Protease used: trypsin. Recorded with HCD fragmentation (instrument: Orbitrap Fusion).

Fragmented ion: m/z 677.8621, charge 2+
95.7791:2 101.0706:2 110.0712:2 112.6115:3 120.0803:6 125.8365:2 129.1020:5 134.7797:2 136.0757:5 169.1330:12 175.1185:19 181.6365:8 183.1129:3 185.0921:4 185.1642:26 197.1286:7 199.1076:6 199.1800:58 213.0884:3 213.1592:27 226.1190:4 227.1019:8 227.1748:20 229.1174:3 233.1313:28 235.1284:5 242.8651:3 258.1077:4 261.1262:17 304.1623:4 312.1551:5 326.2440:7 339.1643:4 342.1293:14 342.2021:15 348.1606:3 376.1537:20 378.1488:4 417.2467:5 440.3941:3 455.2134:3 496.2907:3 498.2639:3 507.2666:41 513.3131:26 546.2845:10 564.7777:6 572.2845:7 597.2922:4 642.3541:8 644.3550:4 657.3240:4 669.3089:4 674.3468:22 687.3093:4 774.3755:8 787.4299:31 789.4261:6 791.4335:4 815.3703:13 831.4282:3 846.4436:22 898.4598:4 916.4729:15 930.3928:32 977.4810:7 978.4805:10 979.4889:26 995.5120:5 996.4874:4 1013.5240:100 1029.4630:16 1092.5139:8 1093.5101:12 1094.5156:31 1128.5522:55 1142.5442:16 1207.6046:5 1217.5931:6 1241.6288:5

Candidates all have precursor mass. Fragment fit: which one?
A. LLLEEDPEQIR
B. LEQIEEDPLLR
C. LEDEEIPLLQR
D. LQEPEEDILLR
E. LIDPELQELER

Which one? E, LIDPELQELER.

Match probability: 99%
Explained peaks: 101.0706 = imm Q, 175.1185 = y1, 185.0921 = internal DP-CO, 199.1076 = internal PE-CO, 199.1800 = a2, 213.0884 = internal DP, 227.1019 = internal PE, 227.1748 = b2, 229.1174 = internal ID, 258.1077 = internal QE, 304.1623 = y2, 342.1293 = internal DPE, 342.2021 = b3, 417.2467 = y3, 455.2134 = internal IDPE, 498.2639 = y8-H2O(2+), 507.2666 = y8(2+), 546.2845 = y4, 564.7777 = y9(2+), 657.3240 = y5-NH3, 674.3468 = y5, 787.4299 = y6, 791.4335 = b7-H2O, 898.4598 = y7-H2O, 916.4729 = y7, 995.5120 = y8-H2O, 1013.5240 = y8, 1128.5522 = y9, 1241.6288 = y10